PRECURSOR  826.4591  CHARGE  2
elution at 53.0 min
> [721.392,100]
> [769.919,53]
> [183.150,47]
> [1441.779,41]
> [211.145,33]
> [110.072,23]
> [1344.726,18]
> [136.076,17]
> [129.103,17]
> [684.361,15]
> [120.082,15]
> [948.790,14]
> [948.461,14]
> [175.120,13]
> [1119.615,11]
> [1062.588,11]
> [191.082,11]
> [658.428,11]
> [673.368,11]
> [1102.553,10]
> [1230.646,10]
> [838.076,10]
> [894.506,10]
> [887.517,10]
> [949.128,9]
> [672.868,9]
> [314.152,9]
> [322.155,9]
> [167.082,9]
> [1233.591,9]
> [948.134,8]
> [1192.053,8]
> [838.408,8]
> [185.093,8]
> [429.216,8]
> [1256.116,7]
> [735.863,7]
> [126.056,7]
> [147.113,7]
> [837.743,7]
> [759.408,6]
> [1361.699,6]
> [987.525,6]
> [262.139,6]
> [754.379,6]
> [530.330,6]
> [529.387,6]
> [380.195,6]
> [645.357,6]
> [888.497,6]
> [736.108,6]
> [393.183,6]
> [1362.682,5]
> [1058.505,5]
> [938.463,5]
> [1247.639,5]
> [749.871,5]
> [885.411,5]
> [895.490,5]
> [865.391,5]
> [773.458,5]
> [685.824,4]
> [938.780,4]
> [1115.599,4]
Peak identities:
H immonium: 110.072
F immonium: 120.082
y1: 175.120
a2: 183.150
b2: 211.145
int. PPQG: 380.195
y12^2+: 672.868
y12^2+ isotope: 673.368
y5: 684.361
y13^2+: 721.392
y14^2+: 769.919
y7: 894.506
y9: 1062.588
y10: 1119.615
y11-17: 1230.646
y12: 1344.726
y13: 1441.779
Top candidate: LPPPQGPAPIPFQHR, probability 99%
Mods: none | Chemical formula: C78H118N22O18 | Monoisotopic mass: 1650.8994 Da | Mass error: +2.5 ppm | Organism: Homo sapiens | Precursor neutral mass: 1650.904 Da | Residues the ladder does not order: P4-Q5, P7-A8, P9-I10, P11-H14

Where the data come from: The sample comes from Homo sapiens. Frag. method: HCD.